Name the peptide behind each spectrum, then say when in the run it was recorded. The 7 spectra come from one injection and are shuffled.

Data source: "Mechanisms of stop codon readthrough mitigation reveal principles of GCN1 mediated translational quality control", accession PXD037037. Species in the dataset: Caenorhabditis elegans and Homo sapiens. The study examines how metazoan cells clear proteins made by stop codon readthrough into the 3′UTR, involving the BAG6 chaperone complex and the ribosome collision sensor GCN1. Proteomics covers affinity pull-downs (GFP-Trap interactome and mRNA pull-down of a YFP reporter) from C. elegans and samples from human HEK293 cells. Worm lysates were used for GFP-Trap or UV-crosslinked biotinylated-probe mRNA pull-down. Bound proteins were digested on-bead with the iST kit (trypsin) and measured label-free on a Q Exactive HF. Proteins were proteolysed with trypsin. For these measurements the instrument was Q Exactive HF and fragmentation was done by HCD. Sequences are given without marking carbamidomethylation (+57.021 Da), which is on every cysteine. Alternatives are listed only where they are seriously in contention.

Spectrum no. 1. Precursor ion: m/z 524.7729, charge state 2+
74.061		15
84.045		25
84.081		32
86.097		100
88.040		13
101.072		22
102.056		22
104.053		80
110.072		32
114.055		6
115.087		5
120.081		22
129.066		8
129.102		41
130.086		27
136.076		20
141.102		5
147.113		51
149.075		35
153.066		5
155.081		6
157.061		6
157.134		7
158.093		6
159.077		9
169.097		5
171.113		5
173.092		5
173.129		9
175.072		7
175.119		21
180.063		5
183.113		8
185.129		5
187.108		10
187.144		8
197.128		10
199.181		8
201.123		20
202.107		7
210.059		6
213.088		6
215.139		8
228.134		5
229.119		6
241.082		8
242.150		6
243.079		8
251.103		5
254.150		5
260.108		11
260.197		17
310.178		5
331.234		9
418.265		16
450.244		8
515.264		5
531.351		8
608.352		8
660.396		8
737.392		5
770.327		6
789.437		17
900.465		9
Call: MQEELSALK
Estimated confidence: very high
Peak annotations: immonium E-H2O at 84.045, immonium K-NH3 at 84.081, immonium L/I at 86.097, immonium Q at 101.072, immonium E at 102.056, immonium M at 104.053, y1-H2O at 129.102, y1-NH3 at 130.086, y1 at 147.113, internal AL-CO at 157.134, internal SA at 159.077, internal AL at 185.129, y4-NH3^2 at 201.123, b2-NH3 at 243.079, b2 at 260.108, y2 at 260.197, y3 at 331.234, y4 at 418.265, y8-H2O^2 at 450.244, y5 at 531.351, y6 at 660.396, y7 at 789.437, y8-NH3 at 900.465
Eluted at 64.7 min

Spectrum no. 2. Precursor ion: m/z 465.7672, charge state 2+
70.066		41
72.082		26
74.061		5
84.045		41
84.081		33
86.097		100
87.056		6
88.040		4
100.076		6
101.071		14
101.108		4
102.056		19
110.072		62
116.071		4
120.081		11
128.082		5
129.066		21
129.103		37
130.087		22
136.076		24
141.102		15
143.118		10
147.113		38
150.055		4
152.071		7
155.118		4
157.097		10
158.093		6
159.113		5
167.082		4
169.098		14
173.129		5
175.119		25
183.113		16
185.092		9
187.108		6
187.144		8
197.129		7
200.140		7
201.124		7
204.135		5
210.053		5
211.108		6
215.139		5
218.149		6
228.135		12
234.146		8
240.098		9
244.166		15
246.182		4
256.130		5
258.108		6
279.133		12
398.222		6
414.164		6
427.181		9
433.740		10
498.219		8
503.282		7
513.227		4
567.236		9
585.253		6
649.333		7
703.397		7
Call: LNSIEQVK
Estimated confidence: high
Competing matches: QVVTENLK (very low)
Peak annotations (best match): immonium V at 72.082, immonium E-H2O at 84.045, immonium K-NH3 at 84.081, immonium L/I at 86.097, immonium N at 87.056, immonium Q at 101.071, immonium K at 101.108, immonium E at 102.056, y1-H2O at 129.103, y1-NH3 at 130.087, y1 at 147.113, a2 at 200.140, b2-NH3 at 211.108, b2 at 228.135, y2 at 246.182, y4 at 503.282, y6 at 703.397
Eluted at 38.9 min

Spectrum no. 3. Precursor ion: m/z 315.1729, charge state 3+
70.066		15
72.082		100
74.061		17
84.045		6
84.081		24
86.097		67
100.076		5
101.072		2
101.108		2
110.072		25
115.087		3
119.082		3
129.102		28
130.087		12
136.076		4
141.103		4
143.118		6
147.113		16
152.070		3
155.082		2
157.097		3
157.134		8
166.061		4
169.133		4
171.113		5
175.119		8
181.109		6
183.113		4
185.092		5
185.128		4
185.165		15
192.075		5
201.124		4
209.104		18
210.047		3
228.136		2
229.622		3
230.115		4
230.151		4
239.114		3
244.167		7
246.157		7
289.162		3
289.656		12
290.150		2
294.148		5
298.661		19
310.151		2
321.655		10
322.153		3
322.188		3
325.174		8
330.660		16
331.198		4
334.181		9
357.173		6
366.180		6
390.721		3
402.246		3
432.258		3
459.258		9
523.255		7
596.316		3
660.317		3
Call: VIAHTQM(+15.99)K
Estimated confidence: very high
Peak annotations: immonium V at 72.082, y1^2 at 74.061, immonium Q-NH3 at 84.045, immonium K-NH3 at 84.081, immonium L/I at 86.097, immonium Q at 101.072, immonium K at 101.108, immonium H at 110.072, y1-H2O at 129.102, y1-NH3 at 130.087, y1 at 147.113, internal IA-CO at 157.134, internal AH-CO at 181.109, internal IA at 185.128, a2 at 185.165, internal AH at 209.104, internal TQ at 230.115, y2-CH4SO at 230.151, internal HT at 239.114, y2 at 294.148, y5-CH4SO^2 at 298.661, internal AHT at 310.151, y5-H2O^2 at 321.655, internal IAH at 322.188, y5^2 at 330.660, y6-CH4SO^2 at 334.181, y6-H2O^2 at 357.173, y6^2 at 366.180, y4-CH4SO at 459.258, y4 at 523.255, y5-CH4SO at 596.316, y5 at 660.317
Eluted at 13.4 min

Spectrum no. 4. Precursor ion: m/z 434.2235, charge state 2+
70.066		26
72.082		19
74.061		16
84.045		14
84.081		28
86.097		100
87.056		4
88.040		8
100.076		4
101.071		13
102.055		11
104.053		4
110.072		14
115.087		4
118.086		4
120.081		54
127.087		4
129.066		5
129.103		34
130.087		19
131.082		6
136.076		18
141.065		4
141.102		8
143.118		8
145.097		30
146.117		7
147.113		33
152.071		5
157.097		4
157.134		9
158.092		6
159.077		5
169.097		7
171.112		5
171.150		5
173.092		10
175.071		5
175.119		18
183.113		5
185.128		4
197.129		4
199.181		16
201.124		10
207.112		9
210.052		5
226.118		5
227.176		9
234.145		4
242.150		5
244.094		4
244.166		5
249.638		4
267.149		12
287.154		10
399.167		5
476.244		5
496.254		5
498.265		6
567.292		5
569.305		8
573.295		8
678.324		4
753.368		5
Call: TAQCFLK
Estimated confidence: high
Peak annotations: a1 at 74.061, immonium Q-NH3 at 84.045, immonium K-NH3 at 84.081, immonium L/I at 86.097, immonium Q at 101.071, immonium F at 120.081, y1-H2O at 129.103, y1-NH3 at 130.087, a2 at 145.097, y1 at 147.113, b2 at 173.092, y4 at 567.292, y5-NH3 at 678.324
Eluted at 41.2 min

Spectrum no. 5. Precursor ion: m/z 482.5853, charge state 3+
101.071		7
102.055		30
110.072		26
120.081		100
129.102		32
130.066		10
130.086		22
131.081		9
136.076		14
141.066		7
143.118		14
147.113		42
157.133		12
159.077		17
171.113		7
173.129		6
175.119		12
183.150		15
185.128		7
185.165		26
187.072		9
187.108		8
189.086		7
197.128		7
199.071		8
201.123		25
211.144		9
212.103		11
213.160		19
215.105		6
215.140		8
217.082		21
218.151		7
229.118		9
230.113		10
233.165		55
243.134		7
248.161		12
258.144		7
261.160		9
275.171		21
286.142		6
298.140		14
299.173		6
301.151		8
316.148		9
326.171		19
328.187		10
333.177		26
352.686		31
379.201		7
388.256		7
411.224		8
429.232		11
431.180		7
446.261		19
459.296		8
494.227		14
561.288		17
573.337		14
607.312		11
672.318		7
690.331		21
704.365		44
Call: IVDTVDIEDIGEK
Estimated confidence: very high
Peak annotations: immonium E at 102.055, y1-H2O at 129.102, y2-NH3^2 at 130.066, y1-NH3 at 130.086, y1 at 147.113, a2 at 185.165, b2 at 213.160, y2-H2O at 258.144, internal DIG at 286.142, y3-NH3 at 316.148, b3 at 328.187, y3 at 333.177, b4-H2O at 411.224, b4 at 429.232, internal DTVD at 431.180, y4 at 446.261, y5 at 561.288, y6-H2O at 672.318, y6 at 690.331
Eluted at 106.7 min

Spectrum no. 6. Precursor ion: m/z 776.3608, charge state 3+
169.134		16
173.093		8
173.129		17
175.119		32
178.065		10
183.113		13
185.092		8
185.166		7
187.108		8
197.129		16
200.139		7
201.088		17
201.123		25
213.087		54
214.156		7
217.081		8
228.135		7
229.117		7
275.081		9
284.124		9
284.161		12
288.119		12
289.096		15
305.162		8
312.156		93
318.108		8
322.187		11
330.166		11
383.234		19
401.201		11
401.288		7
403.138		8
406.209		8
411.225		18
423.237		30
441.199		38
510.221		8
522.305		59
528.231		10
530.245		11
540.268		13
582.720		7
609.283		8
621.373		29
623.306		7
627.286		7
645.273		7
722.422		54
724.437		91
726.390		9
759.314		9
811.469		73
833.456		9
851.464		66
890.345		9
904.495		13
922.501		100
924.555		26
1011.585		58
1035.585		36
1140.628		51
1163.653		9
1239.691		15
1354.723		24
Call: LSEAEDNMNCQLAETVVTFR
Estimated confidence: very high
Peak annotations: internal EA-CO at 173.093, a2 at 173.129, y1 at 175.119, b2-H2O at 183.113, internal EA at 201.088, b2 at 201.123, internal SE at 217.081, internal NC at 275.081, internal SEA at 288.119, internal CQ at 289.096, y2-NH3 at 305.162, b3-H2O at 312.156, y2 at 322.187, b3 at 330.166, b4 at 401.201, internal NCQ at 403.138, y3-NH3 at 406.209, y3 at 423.237, y4 at 522.305, b5 at 530.245, y5 at 621.373, b6 at 645.273, y6 at 722.422, b7 at 759.314, y7-H2O at 833.456, y7 at 851.464, y8-H2O at 904.495, y8 at 922.501, y9 at 1035.585, y10 at 1163.653
Eluted at 139.2 min

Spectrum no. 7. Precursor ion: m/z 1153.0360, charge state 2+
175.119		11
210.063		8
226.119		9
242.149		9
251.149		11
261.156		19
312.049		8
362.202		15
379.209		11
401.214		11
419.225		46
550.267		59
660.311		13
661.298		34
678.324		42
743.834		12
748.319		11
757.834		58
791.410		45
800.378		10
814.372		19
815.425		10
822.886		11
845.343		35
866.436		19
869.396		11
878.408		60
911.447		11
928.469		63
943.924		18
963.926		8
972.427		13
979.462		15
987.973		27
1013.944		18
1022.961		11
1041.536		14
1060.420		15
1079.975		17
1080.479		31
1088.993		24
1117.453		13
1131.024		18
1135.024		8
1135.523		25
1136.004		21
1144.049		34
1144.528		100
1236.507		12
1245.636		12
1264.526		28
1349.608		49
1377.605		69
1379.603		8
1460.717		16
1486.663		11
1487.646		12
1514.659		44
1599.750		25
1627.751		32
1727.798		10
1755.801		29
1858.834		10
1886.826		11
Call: TNDQDRDSQGFIHLQMGTNK
Estimated confidence: very high
Peak annotations: internal LQ at 242.149, internal IH at 251.149, y2 at 261.156, y3 at 362.202, internal HLQ at 379.209, y4-H2O at 401.214, y4 at 419.225, y5 at 550.267, y6-H2O at 660.311, y6-NH3 at 661.298, y6 at 678.324, b13^2 at 757.834, y7 at 791.410, b14^2 at 814.372, b7 at 845.343, y15^2 at 866.436, b15-H2O^2 at 869.396, b15^2 at 878.408, y8-NH3 at 911.447, y8 at 928.469, b16^2 at 943.924, b17-NH3^2 at 963.926, b17^2 at 972.427, y17-NH3^2 at 979.462, y17^2 at 987.973, b18-H2O^2 at 1013.944, b18^2 at 1022.961, y9 at 1041.536, b9 at 1060.420, b19^2 at 1079.975, b19^2 13C at 1080.479, b10 at 1117.453, precursor-H2O^2 at 1144.049, precursor-NH3^2 at 1144.528, y11 at 1245.636, b11 at 1264.526, a12 at 1349.608, b12 at 1377.605, y13 at 1460.717, a13 at 1486.663, b13 at 1514.659, a14 at 1599.750, b14 at 1627.751, b15 at 1755.801, b16 at 1886.826
Eluted at 78.1 min